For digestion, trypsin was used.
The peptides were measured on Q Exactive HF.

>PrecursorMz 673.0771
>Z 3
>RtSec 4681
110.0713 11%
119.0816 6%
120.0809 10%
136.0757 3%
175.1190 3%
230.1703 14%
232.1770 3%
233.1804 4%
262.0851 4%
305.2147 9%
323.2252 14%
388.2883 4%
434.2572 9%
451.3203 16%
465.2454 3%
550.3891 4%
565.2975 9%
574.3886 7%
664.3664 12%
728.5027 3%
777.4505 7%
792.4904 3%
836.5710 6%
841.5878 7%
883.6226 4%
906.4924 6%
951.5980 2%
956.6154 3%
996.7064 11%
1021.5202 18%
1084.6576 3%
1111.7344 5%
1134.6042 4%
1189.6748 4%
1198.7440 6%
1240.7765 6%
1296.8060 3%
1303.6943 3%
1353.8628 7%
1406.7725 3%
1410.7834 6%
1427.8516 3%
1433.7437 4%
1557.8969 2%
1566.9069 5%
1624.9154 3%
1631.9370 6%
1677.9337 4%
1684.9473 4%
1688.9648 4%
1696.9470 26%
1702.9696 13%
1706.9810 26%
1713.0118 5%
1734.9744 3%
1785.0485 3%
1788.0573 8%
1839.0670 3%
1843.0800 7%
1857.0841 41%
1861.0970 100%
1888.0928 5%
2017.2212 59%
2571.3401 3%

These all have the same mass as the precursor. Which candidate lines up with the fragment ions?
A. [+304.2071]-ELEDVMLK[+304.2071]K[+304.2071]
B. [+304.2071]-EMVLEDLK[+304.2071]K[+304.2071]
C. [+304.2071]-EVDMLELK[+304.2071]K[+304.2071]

Answer: B, [+304.2071]-EMVLEDLK[+304.2071]K[+304.2071]. Count of matched b and y ions: 8 for A, 15 for B and 8 for C.

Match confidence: 0.99
Peak annotations: intact tag 305.21, b1 434.26, y1 451.32, b2 565.30, b3 664.37, b4 777.45, y8(2+) 792.49, y2 883.62, b5 906.49, y3 996.71, b6 1021.52, y4 1111.73, b7 1134.60, y5 1240.78, y6 1353.86, b8 1566.91, precursor 2017.22